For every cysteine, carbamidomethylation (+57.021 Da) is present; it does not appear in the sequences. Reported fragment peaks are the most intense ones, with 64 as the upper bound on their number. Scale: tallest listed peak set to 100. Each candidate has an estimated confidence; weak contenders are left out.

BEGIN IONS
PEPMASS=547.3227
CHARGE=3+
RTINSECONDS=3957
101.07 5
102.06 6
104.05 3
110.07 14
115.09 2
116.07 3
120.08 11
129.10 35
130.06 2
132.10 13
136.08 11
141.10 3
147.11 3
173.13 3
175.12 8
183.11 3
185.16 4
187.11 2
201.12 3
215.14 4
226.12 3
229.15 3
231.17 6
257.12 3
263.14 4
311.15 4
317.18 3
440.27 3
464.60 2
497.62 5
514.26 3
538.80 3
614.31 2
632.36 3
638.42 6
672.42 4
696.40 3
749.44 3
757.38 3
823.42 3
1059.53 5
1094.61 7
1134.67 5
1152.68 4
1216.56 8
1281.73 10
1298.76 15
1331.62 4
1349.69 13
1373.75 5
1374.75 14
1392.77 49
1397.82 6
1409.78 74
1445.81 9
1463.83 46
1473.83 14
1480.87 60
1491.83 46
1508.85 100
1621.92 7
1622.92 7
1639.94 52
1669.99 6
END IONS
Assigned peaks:
mz,ion
132.10,y1 +I
231.17,y2 +V
1152.68,b10
1281.73,b11 +E
1409.78,b12 +Q
1508.85,b13 +V
749.44,b7-H2O
1134.67,b10-H2O
632.36,b11-H2O(2+)
1392.77,b12-NH3
696.40,b12-H2O(2+)
1491.83,b13-NH3
141.10,a2
1480.87,a13
1639.94,precursor
101.07,Imm-Q
102.06,Imm-E
Interpretation: APRKGKEKKEEQVI
Confidence: highly likely
Modified residues: none
Precursor mass error: +2.8 ppm
Intensity explained: 57%
Backbone bonds with an ion: 4 of 13
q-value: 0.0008
Order not shown by the fragments: A1-E10

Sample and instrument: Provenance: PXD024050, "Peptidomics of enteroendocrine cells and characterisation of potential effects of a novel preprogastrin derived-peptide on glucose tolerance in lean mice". Organism(s): Mus musculus. Digestion: none; peptides measured without protease treatment. Which instrument? Q Exactive.